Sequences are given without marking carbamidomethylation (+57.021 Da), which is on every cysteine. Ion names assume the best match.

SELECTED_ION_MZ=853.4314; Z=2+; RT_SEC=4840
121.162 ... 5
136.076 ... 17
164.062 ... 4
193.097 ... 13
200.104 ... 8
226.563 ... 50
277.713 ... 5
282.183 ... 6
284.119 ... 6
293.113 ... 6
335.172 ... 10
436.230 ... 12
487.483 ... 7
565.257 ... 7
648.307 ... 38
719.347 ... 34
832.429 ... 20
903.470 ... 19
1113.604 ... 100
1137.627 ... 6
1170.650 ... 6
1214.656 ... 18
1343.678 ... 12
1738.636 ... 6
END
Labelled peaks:
y(3)	436.230
y(5)	648.307
y(6)	719.347
y(7)	832.429
y(8)	903.470
y(10)	1113.604
y(11)	1214.656
y(12)	1343.678
b(3)	200.104
int PLA	282.183
int YE	293.113
immonium Y	136.076
Proposed peptide: AAGYETPLALAPDFNR, probability 0.99
Chemical formula: C77H116N20O24 | Theoretical neutral mass: 1704.8471 Da | Precursor error: +0.7 ppm | Protein: ABC transporter substrate-binding protein (CBS1_05495, A0ABX5QRX1) | Neutral mass: 1704.848 Da | Stretches of unproven order: A1-G3, P7-L8, P12-D13, F14-R16

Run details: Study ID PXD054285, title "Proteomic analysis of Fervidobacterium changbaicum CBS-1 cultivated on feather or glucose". Taxon: Fervidobacterium changbaicum. Recorded for this sample: strain: CBS-1; genome: CP026721. Proteins were proteolysed with trypsin. Instrument: Orbitrap Exploris 480.